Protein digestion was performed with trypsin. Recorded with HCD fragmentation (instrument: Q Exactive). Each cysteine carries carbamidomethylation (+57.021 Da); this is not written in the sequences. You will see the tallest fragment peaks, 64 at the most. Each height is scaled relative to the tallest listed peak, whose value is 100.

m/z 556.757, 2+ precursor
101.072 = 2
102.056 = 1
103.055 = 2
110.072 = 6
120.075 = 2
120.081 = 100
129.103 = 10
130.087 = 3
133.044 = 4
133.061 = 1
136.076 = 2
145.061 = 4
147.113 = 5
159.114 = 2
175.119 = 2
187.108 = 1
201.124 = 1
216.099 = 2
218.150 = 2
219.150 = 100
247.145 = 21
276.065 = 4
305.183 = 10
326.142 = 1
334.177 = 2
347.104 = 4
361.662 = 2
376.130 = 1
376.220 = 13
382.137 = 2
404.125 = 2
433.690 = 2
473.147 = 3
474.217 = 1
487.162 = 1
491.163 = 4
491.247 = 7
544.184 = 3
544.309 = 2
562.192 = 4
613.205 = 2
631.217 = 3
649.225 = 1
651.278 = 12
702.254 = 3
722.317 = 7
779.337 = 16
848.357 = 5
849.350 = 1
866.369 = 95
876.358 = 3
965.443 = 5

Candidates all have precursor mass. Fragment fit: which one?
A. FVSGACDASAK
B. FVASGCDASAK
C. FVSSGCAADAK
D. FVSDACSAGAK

Chosen: A (FVSGACDASAK).

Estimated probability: 99%
Ions assigned: 120.081 imm(F), 129.103 y(1)-H2O, 130.087 y(1)-NH3, 133.044 imm(C(cam)), 145.061 internal SG, 147.113 y(1), 159.114 internal VS-CO, 187.108 internal VS, 201.124 y(2)-NH3, 216.099 internal SGA, 218.150 y(2), 219.150 a(2), 247.145 b(2), 276.065 internal CD, 305.183 y(3), 326.142 y(6) 2+, 334.177 b(3), 347.104 internal ACD, 361.662 y(7) 2+, 376.130 internal SGAC, 376.220 y(4), 404.125 internal GACD, 433.690 y(9) 2+, 474.217 y(5)-NH3, 491.247 y(5), 651.278 y(6), 722.317 y(7), 779.337 y(8), 848.357 y(9)-H2O, 849.350 y(9)-NH3, 866.369 y(9), 965.443 y(10)